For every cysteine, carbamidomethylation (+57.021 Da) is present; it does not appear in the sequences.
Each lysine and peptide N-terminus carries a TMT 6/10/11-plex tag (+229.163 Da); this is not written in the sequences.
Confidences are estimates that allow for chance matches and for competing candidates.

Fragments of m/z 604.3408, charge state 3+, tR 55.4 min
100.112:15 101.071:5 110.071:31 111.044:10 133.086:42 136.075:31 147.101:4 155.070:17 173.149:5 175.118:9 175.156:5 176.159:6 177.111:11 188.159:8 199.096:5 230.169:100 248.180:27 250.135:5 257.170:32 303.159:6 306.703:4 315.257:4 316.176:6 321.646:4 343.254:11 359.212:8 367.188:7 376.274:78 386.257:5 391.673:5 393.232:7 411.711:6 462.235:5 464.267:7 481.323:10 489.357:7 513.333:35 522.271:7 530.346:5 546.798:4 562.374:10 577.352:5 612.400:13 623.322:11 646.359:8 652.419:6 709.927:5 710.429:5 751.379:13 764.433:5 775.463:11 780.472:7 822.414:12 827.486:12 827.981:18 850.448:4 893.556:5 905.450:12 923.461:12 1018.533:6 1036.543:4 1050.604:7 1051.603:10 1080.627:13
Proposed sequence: EYTQATIYVHK (confidence 99%)
Precursor error: -1.4 ppm; Intensity explained: 52%; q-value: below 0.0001; Organism: Mus musculus
What each peak is: 376.27 is y1, 513.33 is y2, 257.17 is y2 2+, 612.40 is y3, 306.70 is y3 2+, 775.46 is y4, 359.21 is b1, 522.27 is b2, 623.32 is b3, 751.38 is b4, 822.41 is b5, 923.46 is b6, 1036.54 is b7, 905.45 is b6-H2O, 1018.53 is b7-H2O, 101.07 is Imm-Q, 110.07 is Imm-H, 136.08 is Imm-Y, 230.17 is intact tag

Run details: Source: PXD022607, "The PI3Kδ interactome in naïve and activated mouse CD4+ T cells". The origin of the sample is Mus musculus. Sample conditions: material: CD4+ T cell blasts; extract: streptavidin affinity purification; mixed: p110δ-AviTag vs control pull-down, unstimulated vs TCR-stimulated. The proteins had been digested by trypsin. Note that the data were acquired on Q Exactive Plus with HCD fragmentation.